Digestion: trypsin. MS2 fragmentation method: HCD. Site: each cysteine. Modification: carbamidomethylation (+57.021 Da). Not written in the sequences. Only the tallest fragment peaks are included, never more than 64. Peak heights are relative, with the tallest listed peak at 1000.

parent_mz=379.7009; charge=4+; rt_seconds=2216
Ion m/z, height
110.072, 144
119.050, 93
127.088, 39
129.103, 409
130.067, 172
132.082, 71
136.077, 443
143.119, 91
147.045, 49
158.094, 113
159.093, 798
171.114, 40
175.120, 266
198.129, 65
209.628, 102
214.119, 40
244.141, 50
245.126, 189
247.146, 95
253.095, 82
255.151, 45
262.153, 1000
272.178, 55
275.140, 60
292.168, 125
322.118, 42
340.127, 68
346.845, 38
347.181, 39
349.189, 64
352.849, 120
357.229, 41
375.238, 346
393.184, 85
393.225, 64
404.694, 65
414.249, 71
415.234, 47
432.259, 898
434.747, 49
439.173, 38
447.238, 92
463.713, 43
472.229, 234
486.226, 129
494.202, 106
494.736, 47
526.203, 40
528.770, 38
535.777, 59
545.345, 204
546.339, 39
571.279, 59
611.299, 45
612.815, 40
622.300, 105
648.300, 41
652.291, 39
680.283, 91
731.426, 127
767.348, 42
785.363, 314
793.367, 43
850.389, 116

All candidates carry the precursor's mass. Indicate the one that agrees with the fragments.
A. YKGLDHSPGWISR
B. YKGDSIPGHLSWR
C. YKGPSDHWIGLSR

The answer is YKGPSDHWIGLSR, option C. Totals of matched b and y ions: 7 for A, 4 for B and 16 for C.

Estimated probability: 98%
Fragment annotation: [(262.153, "y2"), (432.259, "y4"), (159.093, "immonium W"), (136.077, "immonium Y"), (375.238, "y3"), (785.363, "b7"), (175.120, "y1"), (545.345, "y5"), (245.126, "y2-17"), (110.072, "immonium H"), (486.226, "b8^2+"), (731.426, "y6"), (292.168, "b2"), (158.094, "y1-17"), (143.119, "internal-IG-28"), (393.184, "b7^2+"), (253.095, "internal-DH"), (414.249, "y4-18"), (340.127, "internal-SDH"), (349.189, "b3"), (275.140, "b2-17"), (571.279, "b10^2+"), (535.777, "y9^2+"), (244.141, "y2-18"), (434.747, "y7^2+"), (415.234, "y4-17"), (767.348, "b7-18"), (322.118, "internal-SDH-18"), (357.229, "y3-18"), (648.300, "b6"), (171.114, "internal-IG"), (612.815, "y11^2+"), (439.173, "internal-DHW")]